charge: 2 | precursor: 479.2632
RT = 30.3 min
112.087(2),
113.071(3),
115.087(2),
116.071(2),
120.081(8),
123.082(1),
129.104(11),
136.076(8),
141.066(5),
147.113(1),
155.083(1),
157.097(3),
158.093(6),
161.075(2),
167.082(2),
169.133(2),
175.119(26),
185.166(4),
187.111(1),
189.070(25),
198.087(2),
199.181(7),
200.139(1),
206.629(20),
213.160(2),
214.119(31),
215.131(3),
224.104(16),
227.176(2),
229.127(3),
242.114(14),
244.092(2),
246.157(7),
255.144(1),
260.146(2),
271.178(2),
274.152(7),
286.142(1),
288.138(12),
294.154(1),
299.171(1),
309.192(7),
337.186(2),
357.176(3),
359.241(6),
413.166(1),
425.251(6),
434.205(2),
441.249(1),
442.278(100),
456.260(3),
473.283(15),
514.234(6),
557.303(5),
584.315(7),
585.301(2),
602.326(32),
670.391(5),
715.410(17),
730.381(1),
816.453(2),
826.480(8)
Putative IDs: {"MGVIDPGLR": 0.99}
Formula: C41H72N12O12S | Precursor mass error: +0.5 ppm | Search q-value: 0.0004
Fragment ions: 112.087 = immonium R-NH3; 129.104 = int. GV-CO; 155.083 = int. PG; 157.097 = int. GV; 158.093 = y1-NH3; 161.075 = a2; 175.119 = y1; 185.166 = int. VI-CO; 189.070 = b2; 213.160 = int. VI; 260.146 = a3; 271.178 = y2-NH3; 288.138 = b3; 425.251 = y4-NH3; 442.278 = y4; 557.303 = y5; 670.391 = y6; 826.480 = y8

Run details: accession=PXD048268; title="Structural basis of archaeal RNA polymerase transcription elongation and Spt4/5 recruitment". Sample source (organism): Pyrococcus furiosus. Proteolysis: trypsin. The instrument in this experiment was Q Exactive HF.